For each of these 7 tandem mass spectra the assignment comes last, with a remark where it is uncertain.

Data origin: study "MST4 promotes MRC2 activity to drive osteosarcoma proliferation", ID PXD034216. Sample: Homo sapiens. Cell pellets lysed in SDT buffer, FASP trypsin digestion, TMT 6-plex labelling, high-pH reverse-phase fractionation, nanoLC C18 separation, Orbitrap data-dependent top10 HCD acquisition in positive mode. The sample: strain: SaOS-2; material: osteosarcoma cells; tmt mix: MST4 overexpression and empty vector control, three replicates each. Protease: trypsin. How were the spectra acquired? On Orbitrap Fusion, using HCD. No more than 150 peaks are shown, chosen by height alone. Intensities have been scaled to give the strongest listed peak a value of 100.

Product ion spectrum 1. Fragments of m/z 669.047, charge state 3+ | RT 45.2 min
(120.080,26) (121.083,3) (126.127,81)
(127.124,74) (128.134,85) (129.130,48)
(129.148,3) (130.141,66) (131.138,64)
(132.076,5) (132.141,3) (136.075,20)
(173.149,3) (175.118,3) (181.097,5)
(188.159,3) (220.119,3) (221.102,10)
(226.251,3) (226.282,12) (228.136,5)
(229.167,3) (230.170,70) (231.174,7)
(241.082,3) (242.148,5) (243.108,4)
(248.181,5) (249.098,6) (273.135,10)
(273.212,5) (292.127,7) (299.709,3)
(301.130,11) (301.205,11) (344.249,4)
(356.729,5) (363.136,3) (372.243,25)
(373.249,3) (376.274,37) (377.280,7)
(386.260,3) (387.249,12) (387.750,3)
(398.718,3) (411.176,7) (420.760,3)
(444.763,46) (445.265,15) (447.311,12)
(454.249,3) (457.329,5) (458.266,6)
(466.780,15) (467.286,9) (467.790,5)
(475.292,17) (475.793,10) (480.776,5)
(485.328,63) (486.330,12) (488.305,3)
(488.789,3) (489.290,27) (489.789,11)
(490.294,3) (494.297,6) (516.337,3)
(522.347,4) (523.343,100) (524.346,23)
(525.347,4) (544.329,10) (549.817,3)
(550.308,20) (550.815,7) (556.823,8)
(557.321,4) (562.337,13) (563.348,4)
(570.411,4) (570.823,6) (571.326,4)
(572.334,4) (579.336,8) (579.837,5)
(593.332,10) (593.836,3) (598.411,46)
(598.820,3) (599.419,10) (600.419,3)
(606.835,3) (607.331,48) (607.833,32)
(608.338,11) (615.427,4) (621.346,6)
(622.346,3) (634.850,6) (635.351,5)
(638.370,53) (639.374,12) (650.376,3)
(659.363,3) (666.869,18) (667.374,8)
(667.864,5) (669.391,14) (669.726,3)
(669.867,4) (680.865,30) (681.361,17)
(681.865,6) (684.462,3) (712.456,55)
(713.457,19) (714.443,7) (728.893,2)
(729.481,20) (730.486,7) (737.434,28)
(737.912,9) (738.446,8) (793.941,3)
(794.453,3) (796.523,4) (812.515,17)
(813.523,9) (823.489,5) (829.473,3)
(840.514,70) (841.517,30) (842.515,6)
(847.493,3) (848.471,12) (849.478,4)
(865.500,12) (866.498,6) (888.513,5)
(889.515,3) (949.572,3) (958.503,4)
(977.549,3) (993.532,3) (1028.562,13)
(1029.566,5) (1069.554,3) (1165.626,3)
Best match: (tmt)-AALLNQHYQVN(deam)FK(tmt), probability 99%
Monoisotopic mass: 2004.1198 Da | Taxon: Homo sapiens
Ion assignments:
376.274,y(1)
523.343,y(2)
638.370,y(3)
737.434,y(4)
865.500,y(5)
1028.562,y(6)
1165.626,y(7)
301.205,b(1)
372.243,b(2)
485.328,b(3)
598.411,b(4)
712.456,b(5)
840.514,b(6)
489.290,b(7)++
570.823,b(8)++
634.850,b(9)++
621.346,y(3)-NH3
848.471,y(5)-NH3
823.489,b(6)-NH3
480.776,b(7)-NH3++
273.212,a(1)
344.249,a(2)
457.329,a(3)
684.462,a(5)
812.515,a(6)
228.136,LN internal
243.108,NQ internal
273.135,HY-CO internal
292.127,YQ internal
301.130,HY internal
120.080,immonium F
136.075,immonium Y
230.170,cleaved tag
126.127,reporter ion
127.124,reporter ion
128.134,reporter ion
129.130,reporter ion
130.141,reporter ion
131.138,reporter ion
121.083,immonium F isotope
132.141,reporter ion isotope
231.174,cleaved tag isotope
373.249,b(2) isotope
377.280,y(1) isotope
486.330,b(3) isotope
489.789,b(7)++ isotope
490.294,b(7)++ 2nd isotope
524.346,y(2) isotope
525.347,y(2) 2nd isotope
571.326,b(8)++ isotope
599.419,b(4) isotope
600.419,b(4) 2nd isotope
622.346,y(3)-NH3 isotope
635.351,b(9)++ isotope
639.374,y(3) isotope
713.457,b(5) isotope
813.523,a(6) isotope
841.517,b(6) isotope
842.515,b(6) 2nd isotope
849.478,y(5)-NH3 isotope
866.498,y(5) isotope
1029.566,y(6) isotope

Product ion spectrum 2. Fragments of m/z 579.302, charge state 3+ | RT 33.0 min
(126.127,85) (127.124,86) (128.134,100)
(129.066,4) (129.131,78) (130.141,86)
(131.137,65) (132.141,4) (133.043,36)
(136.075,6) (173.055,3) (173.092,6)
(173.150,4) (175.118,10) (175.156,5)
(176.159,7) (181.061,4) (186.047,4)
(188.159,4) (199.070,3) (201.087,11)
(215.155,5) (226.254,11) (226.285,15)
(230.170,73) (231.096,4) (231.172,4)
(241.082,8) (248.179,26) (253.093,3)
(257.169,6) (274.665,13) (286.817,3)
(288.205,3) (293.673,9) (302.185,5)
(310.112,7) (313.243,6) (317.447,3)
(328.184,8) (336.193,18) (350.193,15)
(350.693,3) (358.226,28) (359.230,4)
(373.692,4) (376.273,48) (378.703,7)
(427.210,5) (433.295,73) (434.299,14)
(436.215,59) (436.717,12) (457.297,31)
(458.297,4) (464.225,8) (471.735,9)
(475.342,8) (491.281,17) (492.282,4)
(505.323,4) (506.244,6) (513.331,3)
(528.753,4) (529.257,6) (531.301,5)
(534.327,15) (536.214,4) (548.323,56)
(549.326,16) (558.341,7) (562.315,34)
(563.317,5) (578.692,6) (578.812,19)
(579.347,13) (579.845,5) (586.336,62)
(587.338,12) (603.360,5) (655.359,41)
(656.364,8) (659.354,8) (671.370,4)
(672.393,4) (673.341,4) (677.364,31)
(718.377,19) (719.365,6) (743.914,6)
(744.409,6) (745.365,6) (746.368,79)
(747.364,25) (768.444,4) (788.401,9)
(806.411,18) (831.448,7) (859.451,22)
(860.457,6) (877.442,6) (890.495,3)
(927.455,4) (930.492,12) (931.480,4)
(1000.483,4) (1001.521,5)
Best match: (tmt)-QVEC(cam)LAEEN(deam)GK(tmt), probability 99%
Monoisotopic mass: 1734.8864 Da | Taxon: Homo sapiens
Ion assignments:
376.273,y(1)
433.295,y(2)
548.323,y(3)
274.665,y(3)++
677.364,y(4)
806.411,y(5)
877.442,y(6)
358.226,b(1)
457.297,b(2)
586.336,b(3)
746.368,b(4)
859.451,b(5)
930.492,b(6)
531.301,y(3)-NH3
659.354,y(4)-H2O
788.401,y(5)-H2O
558.341,a(3)
718.377,a(4)
173.055,N(deam)G internal
173.092,AE-CO internal
201.087,AE internal
133.043,immonium C(cam)
230.170,cleaved tag
126.127,reporter ion
127.124,reporter ion
128.134,reporter ion
129.131,reporter ion
130.141,reporter ion
131.137,reporter ion
132.141,reporter ion isotope
231.172,cleaved tag isotope
359.230,b(1) isotope
434.299,y(2) isotope
458.297,b(2) isotope
549.326,y(3) isotope
587.338,b(3) isotope
747.364,b(4) isotope
860.457,b(5) isotope

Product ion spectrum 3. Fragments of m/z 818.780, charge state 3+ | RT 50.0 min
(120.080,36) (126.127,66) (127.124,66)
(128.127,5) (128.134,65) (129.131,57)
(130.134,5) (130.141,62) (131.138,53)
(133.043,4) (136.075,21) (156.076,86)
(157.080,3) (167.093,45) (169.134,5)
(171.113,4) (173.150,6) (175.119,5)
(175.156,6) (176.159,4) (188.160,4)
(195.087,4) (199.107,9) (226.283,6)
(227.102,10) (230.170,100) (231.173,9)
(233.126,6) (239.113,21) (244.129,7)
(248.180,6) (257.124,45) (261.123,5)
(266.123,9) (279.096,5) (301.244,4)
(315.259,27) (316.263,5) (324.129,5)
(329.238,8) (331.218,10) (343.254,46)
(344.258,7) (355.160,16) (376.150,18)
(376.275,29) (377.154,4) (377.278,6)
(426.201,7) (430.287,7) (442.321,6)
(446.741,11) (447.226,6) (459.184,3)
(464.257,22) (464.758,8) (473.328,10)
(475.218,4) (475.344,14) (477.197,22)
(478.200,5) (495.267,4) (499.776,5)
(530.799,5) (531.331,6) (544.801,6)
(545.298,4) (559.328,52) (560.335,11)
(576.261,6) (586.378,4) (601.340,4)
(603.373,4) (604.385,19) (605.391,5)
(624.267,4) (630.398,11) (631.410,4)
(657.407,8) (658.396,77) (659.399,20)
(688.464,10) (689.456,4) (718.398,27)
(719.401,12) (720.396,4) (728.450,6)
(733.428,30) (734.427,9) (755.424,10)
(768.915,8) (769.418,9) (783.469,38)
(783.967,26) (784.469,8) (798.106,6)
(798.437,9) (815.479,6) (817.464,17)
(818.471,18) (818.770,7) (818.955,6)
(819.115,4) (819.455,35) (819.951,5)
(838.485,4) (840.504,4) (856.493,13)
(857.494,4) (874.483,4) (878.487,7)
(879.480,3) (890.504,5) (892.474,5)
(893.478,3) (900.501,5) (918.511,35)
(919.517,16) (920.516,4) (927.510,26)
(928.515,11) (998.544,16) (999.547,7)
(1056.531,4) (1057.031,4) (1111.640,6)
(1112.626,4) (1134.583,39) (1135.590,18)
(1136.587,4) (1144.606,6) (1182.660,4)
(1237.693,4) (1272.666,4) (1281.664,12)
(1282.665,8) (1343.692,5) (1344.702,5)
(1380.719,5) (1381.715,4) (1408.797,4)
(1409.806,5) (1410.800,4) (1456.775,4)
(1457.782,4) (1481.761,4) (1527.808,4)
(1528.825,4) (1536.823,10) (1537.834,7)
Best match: (tmt)-LPYDVTPEQALAH(cam)EEVK(tmt), probability 90%
Monoisotopic mass: 2453.3208 Da | Taxon: Homo sapiens
Ion assignments:
376.275,y(1)
475.344,y(2)
604.385,y(3)
733.428,y(4)
927.510,y(5)
464.257,y(5)++
998.544,y(6)
499.776,y(6)++
1111.640,y(7)
1182.660,y(8)
1536.823,y(11)
768.915,y(11)++
343.254,b(1)
603.373,b(3)
718.398,b(4)
918.511,b(6)
1144.606,b(8)
1272.666,b(9)
1343.692,b(10)
1456.775,b(11)
586.378,y(3)-H2O
900.501,b(6)-H2O
315.259,a(1)
355.160,PEQ internal
376.150,PYD internal
426.201,PEQA internal
475.218,PYDV internal
576.261,PYDVT internal
136.075,immonium Y
230.170,cleaved tag
126.127,reporter ion
127.124,reporter ion
128.127,reporter ion
128.134,reporter ion
129.131,reporter ion
130.134,reporter ion
130.141,reporter ion
131.138,reporter ion
231.173,cleaved tag isotope
316.263,a(1) isotope
344.258,b(1) isotope
377.154,PYD internal isotope
377.278,y(1) isotope
464.758,y(5)++ isotope
605.391,y(3) isotope
719.401,b(4) isotope
734.427,y(4) isotope
769.418,y(11)++ isotope
919.517,b(6) isotope
920.516,b(6) 2nd isotope
928.515,y(5) isotope
999.547,y(6) isotope
1344.702,b(10) isotope
1457.782,b(11) isotope
1537.834,y(11) isotope

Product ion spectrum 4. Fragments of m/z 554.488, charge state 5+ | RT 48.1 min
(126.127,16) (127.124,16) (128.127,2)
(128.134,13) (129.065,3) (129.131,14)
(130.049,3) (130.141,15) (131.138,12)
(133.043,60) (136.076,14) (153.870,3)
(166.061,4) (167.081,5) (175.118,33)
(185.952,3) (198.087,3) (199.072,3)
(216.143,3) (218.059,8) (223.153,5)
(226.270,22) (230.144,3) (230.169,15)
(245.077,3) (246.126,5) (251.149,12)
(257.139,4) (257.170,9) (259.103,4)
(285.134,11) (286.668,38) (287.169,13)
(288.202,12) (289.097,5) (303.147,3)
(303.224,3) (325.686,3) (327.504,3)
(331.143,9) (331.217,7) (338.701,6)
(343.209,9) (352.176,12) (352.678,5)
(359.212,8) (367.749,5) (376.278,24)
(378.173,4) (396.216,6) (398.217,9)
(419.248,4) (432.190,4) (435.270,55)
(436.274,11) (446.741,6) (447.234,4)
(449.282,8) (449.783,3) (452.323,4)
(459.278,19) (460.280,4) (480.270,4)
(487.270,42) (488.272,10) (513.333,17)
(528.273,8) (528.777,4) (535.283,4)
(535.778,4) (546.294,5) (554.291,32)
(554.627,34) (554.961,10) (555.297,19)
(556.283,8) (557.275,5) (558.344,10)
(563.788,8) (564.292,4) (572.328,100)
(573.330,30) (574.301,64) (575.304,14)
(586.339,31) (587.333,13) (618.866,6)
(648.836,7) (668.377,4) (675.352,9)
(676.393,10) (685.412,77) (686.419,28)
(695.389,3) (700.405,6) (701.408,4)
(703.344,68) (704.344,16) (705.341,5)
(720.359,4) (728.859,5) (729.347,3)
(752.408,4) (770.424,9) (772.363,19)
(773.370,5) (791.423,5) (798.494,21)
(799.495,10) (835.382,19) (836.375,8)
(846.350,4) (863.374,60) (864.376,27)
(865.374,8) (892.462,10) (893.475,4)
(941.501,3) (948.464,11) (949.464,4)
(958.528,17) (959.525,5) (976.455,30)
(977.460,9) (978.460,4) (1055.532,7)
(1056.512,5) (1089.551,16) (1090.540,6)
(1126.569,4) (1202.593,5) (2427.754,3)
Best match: (tmt)-EQVPSLGSNVAC(cam)GLAYTDYHK(tmt) via the M+1 peak, probability 95%
Monoisotopic mass: 2766.4053 Da | Taxon: Homo sapiens
Ion assignments:
376.278,y(1)
513.333,y(2)
257.170,y(2)++
676.393,y(3)
338.701,y(3)++
791.423,y(4)
396.216,y(4)++
892.462,y(5)
446.741,y(5)++
1055.532,y(6)
528.273,y(6)++
1126.569,y(7)
563.788,y(7)++
648.836,y(9)++
728.859,y(10)++
359.212,b(1)
487.270,b(2)
586.339,b(3)
770.424,b(5)
752.408,b(5)-H2O
331.217,a(1)
459.278,a(2)
558.344,a(3)
554.291,precursor^5
259.103,GSN internal
289.097,AC(cam)G internal
331.143,VAC(cam) internal
133.043,immonium C(cam)
136.076,immonium Y
230.169,cleaved tag
126.127,reporter ion
127.124,reporter ion
128.127,reporter ion
128.134,reporter ion
129.131,reporter ion
130.141,reporter ion
131.138,reporter ion
460.280,a(2) isotope
488.272,b(2) isotope
528.777,y(6)++ isotope
564.292,y(7)++ isotope

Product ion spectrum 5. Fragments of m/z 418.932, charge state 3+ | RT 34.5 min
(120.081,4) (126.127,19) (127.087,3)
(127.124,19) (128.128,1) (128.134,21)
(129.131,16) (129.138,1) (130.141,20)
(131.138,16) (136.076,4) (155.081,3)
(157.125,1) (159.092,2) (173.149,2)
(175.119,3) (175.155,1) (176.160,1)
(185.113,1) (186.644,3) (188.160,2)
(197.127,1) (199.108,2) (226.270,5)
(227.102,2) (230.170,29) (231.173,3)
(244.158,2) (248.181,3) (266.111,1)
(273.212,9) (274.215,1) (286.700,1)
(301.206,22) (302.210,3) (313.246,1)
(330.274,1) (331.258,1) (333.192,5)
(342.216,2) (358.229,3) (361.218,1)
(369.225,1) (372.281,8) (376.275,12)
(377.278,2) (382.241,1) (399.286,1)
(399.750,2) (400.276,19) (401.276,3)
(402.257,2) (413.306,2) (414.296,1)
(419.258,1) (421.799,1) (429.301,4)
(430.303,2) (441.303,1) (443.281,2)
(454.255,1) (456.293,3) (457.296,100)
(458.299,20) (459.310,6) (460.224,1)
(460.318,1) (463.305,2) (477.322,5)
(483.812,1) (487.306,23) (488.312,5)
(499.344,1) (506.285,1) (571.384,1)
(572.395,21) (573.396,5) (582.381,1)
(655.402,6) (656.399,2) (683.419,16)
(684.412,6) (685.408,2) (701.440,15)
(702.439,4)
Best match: (tmt)-AVGPEIT(-h2o)K(tmt), probability 85%
Monoisotopic mass: 1253.7749 Da | Taxon: Homo sapiens
Ion assignments:
376.275,y(1)
459.310,y(2)
572.395,y(3)
286.700,y(3)++
701.440,y(4)
399.750,y(5)++
301.206,b(1)
400.276,b(2)
457.296,b(3)
441.303,y(2)-H2O
683.419,y(4)-H2O
684.412,y(4)-NH3
342.216,y(4)-H2O++
273.212,a(1)
372.281,a(2)
429.301,a(3)
127.087,GP-CO internal
155.081,GP internal
197.127,IT(-h2o) internal
199.108,PE-CO internal
227.102,PE internal
230.170,cleaved tag
126.127,reporter ion
127.124,reporter ion
128.128,reporter ion
128.134,reporter ion
129.131,reporter ion
129.138,reporter ion
130.141,reporter ion
131.138,reporter ion
231.173,cleaved tag isotope
274.215,a(1) isotope
302.210,b(1) isotope
377.278,y(1) isotope
401.276,b(2) isotope
430.303,a(3) isotope
458.299,b(3) isotope
460.318,y(2) isotope
573.396,y(3) isotope
702.439,y(4) isotope

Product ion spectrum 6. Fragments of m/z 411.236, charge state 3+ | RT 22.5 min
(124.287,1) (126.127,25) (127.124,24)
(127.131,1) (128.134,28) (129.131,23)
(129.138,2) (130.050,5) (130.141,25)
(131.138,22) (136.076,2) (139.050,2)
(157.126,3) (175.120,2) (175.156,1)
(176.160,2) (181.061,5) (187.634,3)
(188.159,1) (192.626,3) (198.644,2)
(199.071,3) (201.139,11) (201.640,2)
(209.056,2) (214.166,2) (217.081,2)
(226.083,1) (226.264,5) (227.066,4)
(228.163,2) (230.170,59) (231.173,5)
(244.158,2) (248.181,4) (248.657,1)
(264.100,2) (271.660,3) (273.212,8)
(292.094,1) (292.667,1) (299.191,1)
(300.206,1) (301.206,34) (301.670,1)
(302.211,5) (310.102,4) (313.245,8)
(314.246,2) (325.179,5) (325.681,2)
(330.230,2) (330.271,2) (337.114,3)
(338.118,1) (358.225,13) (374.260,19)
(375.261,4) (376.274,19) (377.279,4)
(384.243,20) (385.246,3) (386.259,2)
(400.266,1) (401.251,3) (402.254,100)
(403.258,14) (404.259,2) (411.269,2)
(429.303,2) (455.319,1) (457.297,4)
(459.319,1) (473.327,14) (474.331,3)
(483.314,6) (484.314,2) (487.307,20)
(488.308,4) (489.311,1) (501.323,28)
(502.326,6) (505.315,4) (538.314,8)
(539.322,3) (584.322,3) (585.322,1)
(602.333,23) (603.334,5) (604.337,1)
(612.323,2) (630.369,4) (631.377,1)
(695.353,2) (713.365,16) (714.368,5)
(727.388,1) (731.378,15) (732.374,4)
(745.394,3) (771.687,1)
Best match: (tmt)-ATVEDE(-h2o)K(tmt), probability 50%; alternatively (tmt)-ATVED(-h2o)EK(tmt), probability 40%
Localization is not certain.
Taxon: Homo sapiens
Ion assignments (first sequence):
376.274,y(1)
487.307,y(2)
244.158,y(2)++
602.333,y(3)
301.670,y(3)++
731.378,y(4)
301.206,b(1)
402.254,b(2)
501.323,b(3)
630.369,b(4)
745.394,b(5)
584.322,y(3)-H2O
292.667,y(3)-H2O++
713.365,y(4)-H2O
384.243,b(2)-H2O
483.314,b(3)-H2O
727.388,b(5)-H2O
273.212,a(1)
374.260,a(2)
473.327,a(3)
199.071,DE(-h2o)-CO internal
209.056,DE(-h2o)-H2O internal
227.066,DE(-h2o) internal
230.170,cleaved tag
126.127,reporter ion
127.124,reporter ion
127.131,reporter ion
128.134,reporter ion
129.131,reporter ion
129.138,reporter ion
130.141,reporter ion
131.138,reporter ion
231.173,cleaved tag isotope
302.211,b(1) isotope
375.261,a(2) isotope
377.279,y(1) isotope
385.246,b(2)-H2O isotope
403.258,b(2) isotope
404.259,b(2) 2nd isotope
474.331,a(3) isotope
484.314,b(3)-H2O isotope
488.308,y(2) isotope
489.311,y(2) 2nd isotope
502.326,b(3) isotope
585.322,y(3)-H2O isotope
603.334,y(3) isotope
604.337,y(3) 2nd isotope
631.377,b(4) isotope
714.368,y(4)-H2O isotope

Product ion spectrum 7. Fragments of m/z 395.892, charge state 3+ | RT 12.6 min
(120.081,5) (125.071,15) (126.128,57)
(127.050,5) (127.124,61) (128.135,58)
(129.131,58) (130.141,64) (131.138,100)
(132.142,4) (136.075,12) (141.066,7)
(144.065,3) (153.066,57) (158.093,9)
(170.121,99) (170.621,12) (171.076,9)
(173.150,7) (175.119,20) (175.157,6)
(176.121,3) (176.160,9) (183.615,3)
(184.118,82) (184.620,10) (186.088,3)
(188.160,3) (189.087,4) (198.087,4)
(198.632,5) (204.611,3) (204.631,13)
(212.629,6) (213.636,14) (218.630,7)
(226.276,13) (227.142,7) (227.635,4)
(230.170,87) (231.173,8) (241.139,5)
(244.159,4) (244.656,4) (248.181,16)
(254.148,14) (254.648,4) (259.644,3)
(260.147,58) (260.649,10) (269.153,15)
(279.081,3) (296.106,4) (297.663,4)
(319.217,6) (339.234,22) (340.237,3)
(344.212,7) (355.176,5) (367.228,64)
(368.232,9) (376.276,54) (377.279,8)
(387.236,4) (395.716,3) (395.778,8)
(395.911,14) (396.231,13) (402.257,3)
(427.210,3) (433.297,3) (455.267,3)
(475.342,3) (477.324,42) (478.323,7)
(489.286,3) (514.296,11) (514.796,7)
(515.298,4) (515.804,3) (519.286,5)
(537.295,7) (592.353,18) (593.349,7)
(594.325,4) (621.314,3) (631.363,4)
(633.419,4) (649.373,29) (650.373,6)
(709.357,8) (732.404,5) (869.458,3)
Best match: (tmt)-HST(-h2o)GDTK(tmt), probability 70%; alternatively (tmt)-HS(-h2o)TGDTK(tmt), probability 20%
Localization is not certain.
Taxon: Homo sapiens
Ion assignments (first sequence):
376.276,y(1)
477.324,y(2)
592.353,y(3)
649.373,y(4)
732.404,y(5)
367.228,b(1)
184.118,b(1)++
227.635,b(2)++
537.295,b(3)
269.153,b(3)++
594.325,b(4)
297.663,b(4)++
355.176,b(5)++
631.363,y(4)-H2O
218.630,b(2)-H2O++
519.286,b(3)-H2O
260.147,b(3)-H2O++
339.234,a(1)
141.066,T(-h2o)G internal
153.066,ST(-h2o)-H2O internal
171.076,ST(-h2o) internal
230.170,cleaved tag
126.128,reporter ion
127.124,reporter ion
128.135,reporter ion
129.131,reporter ion
130.141,reporter ion
131.138,reporter ion
132.142,reporter ion isotope
184.620,b(1)++ isotope
231.173,cleaved tag isotope
260.649,b(3)-H2O++ isotope
340.237,a(1) isotope
368.232,b(1) isotope
377.279,y(1) isotope
478.323,y(2) isotope
650.373,y(4) isotope